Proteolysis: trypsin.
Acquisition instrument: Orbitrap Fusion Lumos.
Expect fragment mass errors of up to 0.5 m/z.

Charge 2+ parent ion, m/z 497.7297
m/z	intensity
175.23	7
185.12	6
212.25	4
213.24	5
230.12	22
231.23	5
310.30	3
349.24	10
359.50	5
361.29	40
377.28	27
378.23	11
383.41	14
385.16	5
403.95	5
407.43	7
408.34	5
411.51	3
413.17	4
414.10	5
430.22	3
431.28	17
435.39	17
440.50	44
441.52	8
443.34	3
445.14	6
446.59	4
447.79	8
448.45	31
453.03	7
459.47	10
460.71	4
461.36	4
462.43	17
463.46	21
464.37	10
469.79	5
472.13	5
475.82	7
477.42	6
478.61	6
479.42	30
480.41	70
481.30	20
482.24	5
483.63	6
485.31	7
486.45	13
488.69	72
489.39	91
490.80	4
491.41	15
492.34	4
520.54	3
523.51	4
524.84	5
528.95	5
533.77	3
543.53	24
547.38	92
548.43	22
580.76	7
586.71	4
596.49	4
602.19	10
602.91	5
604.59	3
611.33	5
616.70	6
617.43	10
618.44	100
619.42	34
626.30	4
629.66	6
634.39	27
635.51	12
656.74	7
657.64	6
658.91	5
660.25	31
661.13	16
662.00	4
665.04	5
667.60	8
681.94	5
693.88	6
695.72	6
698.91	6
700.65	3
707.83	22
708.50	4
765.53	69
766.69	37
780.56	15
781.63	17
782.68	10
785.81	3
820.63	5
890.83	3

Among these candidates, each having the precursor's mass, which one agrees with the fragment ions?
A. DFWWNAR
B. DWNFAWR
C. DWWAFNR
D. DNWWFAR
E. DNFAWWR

Best fit: E
b and y ions with a match: 4 for A, 5 for B, 4 for C, 7 for D and 12 for E.

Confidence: almost certain, 99%
Fragment annotation: 175.23: y1 | 212.25: b2-H2O | 213.24: b2-NH3 | 230.12: b2 | 349.24: a3 | 361.29: y2 | 377.28: b3 | 383.41: y5(2+) | 431.28: b4-NH3 | 440.50: y6(2+) | 488.69: precursor-H2O(2+) | 547.38: y3 | 548.43: y3+i | 617.43: b5-NH3 | 618.44: y4 | 619.42: y4+i | 634.39: b5 | 635.51: b5+i | 765.53: y5 | 766.69: y5+i